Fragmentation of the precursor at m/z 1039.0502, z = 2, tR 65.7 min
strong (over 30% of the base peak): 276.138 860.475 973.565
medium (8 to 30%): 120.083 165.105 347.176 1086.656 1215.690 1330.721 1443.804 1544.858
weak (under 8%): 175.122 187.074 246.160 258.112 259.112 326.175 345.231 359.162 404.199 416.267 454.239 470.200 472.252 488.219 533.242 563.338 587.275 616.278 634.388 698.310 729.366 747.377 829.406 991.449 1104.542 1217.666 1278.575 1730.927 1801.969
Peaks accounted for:
175.12  y1 +R
246.16  y2 +A
345.23  y3 +V
416.27  y4 +A
563.34  y5 +F
860.48  y8 +PEA
973.57  y9 +L
1086.66  y10 +L
1215.69  y11 +E
1330.72  y12 +D
1443.80  y13 +L
1544.86  y14 +T
1730.93  y16 +GE
1801.97  y17 +A
276.14  b2 +FQ
347.18  b3 +A
404.20  b4 +G
533.24  b5 +E
747.38  b7 +TL
991.45  b9 +DE
1104.54  b10 +L
259.11  b2-NH3
616.28  b6-H2O
729.37  b7-H2O
187.07  int. GE
258.11  int. AGE
359.16  int. AGET
120.08  immonium F
Top hit: FQAGETLDELLPEAFAVAR
Conf.: secure, 99%
Also possible: none
PTMs: none | Elemental formula: C94H145N23O30 | Calculated monoisotopic mass: 2076.0528 Da | Error: +15.9 ppm | Intensity explained: 88% | Protein's organism: Brochothrix thermosphacta | Residues whose order the peaks leave open: F1-Q2, P12-A14

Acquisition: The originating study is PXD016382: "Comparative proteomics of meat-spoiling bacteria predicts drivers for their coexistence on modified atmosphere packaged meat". Digestion was done with trypsin. Acquisition: HCD on Q Exactive HF-X.